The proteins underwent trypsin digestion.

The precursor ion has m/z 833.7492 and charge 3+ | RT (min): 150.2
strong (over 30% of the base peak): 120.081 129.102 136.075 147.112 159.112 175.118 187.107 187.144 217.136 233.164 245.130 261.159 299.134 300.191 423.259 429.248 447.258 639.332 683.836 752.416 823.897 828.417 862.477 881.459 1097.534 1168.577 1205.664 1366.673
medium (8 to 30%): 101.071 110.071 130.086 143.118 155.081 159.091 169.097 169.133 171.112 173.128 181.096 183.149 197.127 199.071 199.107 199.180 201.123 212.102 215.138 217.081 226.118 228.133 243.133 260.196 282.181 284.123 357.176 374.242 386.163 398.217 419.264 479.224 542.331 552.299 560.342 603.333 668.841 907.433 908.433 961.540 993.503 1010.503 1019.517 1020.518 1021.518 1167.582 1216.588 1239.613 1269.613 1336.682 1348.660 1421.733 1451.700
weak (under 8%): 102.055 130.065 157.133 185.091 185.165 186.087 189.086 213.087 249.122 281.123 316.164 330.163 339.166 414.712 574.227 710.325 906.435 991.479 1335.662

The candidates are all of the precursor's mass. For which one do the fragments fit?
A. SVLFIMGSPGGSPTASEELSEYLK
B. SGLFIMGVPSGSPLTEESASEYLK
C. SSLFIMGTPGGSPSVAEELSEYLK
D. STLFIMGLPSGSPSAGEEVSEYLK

A, sequence SVLFIMGSPGGSPTASEELSEYLK.

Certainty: confident, 99%
Ion assignments: b3 300.191; imm(F) 120.081; imm(Y) 136.075; b2 187.107; y9 1097.534; b4 447.258; y12 1366.673; y1 147.112; y10 1168.577; int IM-CO 217.136; y5 639.332; a2 159.112; y1-H2O 129.102; int LF 261.159; y7 881.459; y16-H2O²⁺ 823.897; y6 752.416; int LF-CO 233.164; y12²⁺ 683.836; int IM 245.130; b4-H2O 429.248; int GSPG 299.134; y3 423.259; y8 1010.503; y2 260.196; int LS 201.123; b5-H2O 542.331; b5 560.342; y1-NH3 130.086; int LS-CO 173.128; y12-H2O 1348.660; int PT 199.107; y11 1269.613; int EL-CO 215.138; int SE 217.081; int PT-CO 171.112; int PGG 212.102; a4 419.264; int LFI 374.242; b2-H2O 169.097; int PG 155.081; int PT-H2O 181.096; int SPTA 357.176; int SE-H2O 199.071; y4 552.299; int EL 243.133; b3-H2O 282.181; int ELS 330.163; imm(E) 102.055; int SP 185.091; int SE-CO 189.086